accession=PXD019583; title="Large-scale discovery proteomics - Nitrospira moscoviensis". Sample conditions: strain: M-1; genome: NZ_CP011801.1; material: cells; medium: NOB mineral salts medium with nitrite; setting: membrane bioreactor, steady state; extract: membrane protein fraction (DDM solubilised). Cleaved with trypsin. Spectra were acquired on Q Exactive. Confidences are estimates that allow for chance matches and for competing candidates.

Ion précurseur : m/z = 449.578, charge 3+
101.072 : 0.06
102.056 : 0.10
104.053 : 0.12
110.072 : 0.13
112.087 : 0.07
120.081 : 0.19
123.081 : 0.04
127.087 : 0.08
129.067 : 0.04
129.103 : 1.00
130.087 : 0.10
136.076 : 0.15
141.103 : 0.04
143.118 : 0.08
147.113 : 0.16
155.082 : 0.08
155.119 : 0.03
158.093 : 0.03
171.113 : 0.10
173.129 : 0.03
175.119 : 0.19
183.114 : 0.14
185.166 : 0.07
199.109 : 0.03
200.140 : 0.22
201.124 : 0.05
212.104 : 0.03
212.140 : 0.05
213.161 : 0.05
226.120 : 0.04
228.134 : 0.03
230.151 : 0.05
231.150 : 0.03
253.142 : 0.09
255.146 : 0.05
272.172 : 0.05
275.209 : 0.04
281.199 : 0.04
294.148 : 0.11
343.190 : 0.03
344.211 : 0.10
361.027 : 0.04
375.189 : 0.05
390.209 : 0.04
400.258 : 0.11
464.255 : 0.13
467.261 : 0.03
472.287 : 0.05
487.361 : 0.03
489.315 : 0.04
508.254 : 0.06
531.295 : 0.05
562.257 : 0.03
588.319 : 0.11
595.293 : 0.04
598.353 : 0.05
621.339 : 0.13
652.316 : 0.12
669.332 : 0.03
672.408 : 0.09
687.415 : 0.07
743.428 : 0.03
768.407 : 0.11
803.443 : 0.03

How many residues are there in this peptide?
Residue count: 13.

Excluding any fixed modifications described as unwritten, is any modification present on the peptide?
Yes, the following: oxidation on M12.

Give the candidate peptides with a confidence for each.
{"AKVLEGPGMGLM(+15.99)K": 0.99}

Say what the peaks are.
y1 at 147.113; y2 at 294.148; y4 at 464.255; y5 at 595.293; y6 at 652.316; y7++ at 375.189; b2 at 200.140; b6 at 598.353; y1-H2O at 129.103; y1-NH3 at 130.087; y2-CH4SO at 230.151; y3-NH3 at 390.209; y4-CH4SO at 400.258; y5-CH4SO at 531.295; y6-CH4SO at 588.319; y7-CH4SO++ at 343.190; b2-NH3 at 183.114; b3-H2O at 281.199; b3-H2O++ at 141.103; internal GPG at 212.104; immonium E at 102.056; immonium M at 104.053